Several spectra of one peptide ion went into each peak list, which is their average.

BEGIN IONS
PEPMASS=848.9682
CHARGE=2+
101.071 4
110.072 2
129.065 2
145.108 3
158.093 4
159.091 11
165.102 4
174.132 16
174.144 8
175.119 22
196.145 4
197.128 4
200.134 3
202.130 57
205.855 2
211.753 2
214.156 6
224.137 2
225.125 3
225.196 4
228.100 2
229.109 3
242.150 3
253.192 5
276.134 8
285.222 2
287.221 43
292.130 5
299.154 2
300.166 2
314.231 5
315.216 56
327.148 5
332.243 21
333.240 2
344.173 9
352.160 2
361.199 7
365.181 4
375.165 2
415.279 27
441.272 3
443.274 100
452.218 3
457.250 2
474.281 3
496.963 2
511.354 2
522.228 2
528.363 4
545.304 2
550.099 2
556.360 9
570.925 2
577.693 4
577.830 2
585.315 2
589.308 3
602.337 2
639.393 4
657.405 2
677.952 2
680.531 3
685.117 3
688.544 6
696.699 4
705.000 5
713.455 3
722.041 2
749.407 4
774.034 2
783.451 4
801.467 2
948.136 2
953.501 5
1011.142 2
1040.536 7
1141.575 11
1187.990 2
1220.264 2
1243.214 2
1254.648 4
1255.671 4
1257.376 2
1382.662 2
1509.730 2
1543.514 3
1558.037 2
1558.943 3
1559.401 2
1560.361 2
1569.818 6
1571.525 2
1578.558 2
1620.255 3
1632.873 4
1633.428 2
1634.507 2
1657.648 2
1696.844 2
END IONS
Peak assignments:
ion	m/z
y(1) +R	175.12
y(2) +W	361.20
y(3) +I	474.28
y(4) +Q	602.34
y(5) +F	749.41
y(7) +GF	953.50
y(8) +S	1040.54
y(9) +T	1141.58
y(10) +I	1254.65
b(1) +(itraq4)-G	202.13
b(2) +I	315.22
b(3) +Q	443.27
b(4) +I	556.36
b(5) +T	657.41
b(7) +SG	801.47
y(1)-NH3	158.09
y(2)-NH3	344.17
y(3)-NH3	457.25
y(4)-NH3	585.32
b(5)-H2O	639.39
b(7)-H2O	783.45
a(1)	174.13
a(2)	287.22
a(3)	415.28
a(4)	528.36
internal IQ-CO	214.16
internal IQ	242.15
internal FQ	276.13
internal SGF	292.13
internal IW	300.17
internal GFF	352.16
imm(Q)	101.07
imm(W)	159.09
whole tag	145.11
y(10) iso1	1255.67
Leading candidate: (itraq4)-GIQITSGFFQIWR, near certain
Calculated monoisotopic mass: 1695.9219 Da
Explained intensity: 69%
From protein: Photosystem I P700 chlorophyll a apoprotein A1 (psaA, P56766)
Taxon: Arabidopsis thaliana

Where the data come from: The sample was taken from Arabidopsis thaliana. Fragmented using HCD.